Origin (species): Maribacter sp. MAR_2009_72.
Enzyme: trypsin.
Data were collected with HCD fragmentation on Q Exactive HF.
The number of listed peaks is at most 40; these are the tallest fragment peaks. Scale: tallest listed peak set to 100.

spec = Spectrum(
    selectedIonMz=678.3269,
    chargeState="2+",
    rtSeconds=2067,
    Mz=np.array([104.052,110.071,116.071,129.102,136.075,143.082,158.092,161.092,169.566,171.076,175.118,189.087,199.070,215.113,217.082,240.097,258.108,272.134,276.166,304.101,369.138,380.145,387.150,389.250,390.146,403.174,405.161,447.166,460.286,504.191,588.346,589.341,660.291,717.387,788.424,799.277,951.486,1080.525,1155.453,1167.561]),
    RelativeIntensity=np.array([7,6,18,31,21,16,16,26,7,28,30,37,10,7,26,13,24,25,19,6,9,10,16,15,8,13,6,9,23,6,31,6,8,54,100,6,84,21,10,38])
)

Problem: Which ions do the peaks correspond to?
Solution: 175.118: y1, 276.166: y2, 389.250: y3, 460.286: y4, 588.346: y5, 717.387: y6, 788.424: y7, 951.486: y8, 1080.525: y9, 1167.561: y10, 189.087: b2, 405.161: b4, 158.092: y1-17, 171.076: b2-18, 258.108: b3-18, 387.150: b4-18, 161.092: a2, 199.070: int(SE-18), 217.082: int(SE), 380.145: int(SEY), 136.075: immonium Y

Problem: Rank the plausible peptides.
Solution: STSEYAEQALTR 0.99

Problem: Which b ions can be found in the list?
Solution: b2 and b4.

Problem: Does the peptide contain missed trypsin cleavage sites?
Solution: No.

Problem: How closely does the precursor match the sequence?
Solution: The error is +2.0 ppm relative to the theoretical m/z of 678.3255.

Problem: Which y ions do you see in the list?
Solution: y1, y2, y3, y4, y5, y6, y7, y8, y9 and y10.